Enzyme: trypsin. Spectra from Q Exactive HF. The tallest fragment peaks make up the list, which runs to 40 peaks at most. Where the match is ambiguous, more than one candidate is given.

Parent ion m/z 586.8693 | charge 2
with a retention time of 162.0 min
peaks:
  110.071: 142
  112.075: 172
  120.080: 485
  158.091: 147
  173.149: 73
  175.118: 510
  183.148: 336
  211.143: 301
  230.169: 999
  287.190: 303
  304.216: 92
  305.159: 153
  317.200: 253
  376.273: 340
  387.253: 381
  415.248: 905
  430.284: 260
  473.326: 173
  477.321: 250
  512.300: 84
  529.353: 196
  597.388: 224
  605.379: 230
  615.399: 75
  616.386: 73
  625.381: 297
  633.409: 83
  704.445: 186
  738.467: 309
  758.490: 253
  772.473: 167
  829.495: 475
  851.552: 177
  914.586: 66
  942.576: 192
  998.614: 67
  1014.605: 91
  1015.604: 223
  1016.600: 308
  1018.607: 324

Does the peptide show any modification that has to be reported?
Yes, it bears a TMT 6/10/11-plex tag on the N-terminus.

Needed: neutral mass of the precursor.
(m/z − 1.00728) × 2 = 1171.724 Da.

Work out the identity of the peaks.
175.118 (y1) | 758.490 (y6) | 287.190 (b1) | 415.248 (b2) | 512.300 (b3) | 625.381 (b4) | 738.467 (b5) | 851.552 (b6) | 998.614 (b7) | 158.091 (y1-NH3) | 305.159 (y2-NH3) | 387.253 (a2) | 597.388 (a4) | 120.080 (Imm-F) | 230.169 (intact tag)

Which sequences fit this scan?
[+229.1629]-GQPLLLFR (0.99)

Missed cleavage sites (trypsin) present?
Missed cleavages: none.

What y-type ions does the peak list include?
y1 and y6.

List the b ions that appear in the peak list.
b1, b2, b3, b4, b5, b6 and b7.

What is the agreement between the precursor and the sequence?
The computed m/z is 586.8713; the error is therefore -3.4 ppm.